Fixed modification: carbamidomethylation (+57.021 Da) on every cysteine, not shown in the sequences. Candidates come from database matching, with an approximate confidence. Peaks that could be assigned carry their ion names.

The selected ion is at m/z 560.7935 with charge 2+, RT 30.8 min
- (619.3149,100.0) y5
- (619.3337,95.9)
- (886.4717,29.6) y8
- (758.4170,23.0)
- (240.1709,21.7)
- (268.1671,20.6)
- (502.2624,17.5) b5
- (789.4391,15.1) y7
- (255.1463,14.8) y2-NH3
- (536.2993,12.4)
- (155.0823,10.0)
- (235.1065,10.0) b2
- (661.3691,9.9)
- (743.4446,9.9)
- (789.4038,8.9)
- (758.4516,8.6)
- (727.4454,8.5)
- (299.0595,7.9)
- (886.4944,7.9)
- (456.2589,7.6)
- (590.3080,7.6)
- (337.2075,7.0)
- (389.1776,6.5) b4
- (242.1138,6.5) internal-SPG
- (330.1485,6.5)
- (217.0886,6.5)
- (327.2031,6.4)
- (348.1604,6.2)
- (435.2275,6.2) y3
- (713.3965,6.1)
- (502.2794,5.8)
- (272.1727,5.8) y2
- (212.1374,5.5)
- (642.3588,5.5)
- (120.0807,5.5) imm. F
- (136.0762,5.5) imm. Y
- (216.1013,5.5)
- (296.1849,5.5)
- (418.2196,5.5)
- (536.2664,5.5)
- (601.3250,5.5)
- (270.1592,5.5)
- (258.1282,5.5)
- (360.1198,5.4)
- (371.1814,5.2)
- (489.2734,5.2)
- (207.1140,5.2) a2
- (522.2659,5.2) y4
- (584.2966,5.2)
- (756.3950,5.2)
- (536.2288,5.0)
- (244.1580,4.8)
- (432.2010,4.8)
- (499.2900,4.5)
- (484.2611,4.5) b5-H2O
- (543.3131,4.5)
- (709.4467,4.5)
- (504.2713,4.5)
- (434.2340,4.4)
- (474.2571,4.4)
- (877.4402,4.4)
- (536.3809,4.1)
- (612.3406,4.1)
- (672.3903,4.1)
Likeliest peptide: FSPGIPSYPR, very high, 99%
Formula: C53H77N13O14
Calculated mass: 1119.5713 Da
Precursor mass error: +1.0 ppm
Intensity explained: 35%
Bonds covered: 7 of 9
Observed mass: 1119.572 Da

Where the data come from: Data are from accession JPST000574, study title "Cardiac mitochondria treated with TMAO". Sample species: Mus musculus. Sample details: run type: fraction series; material: cardiac mitochondria; extract: SDS-PAGE in-gel tryptic digest. Protease used: trypsin. Instrument | TripleTOF 5600.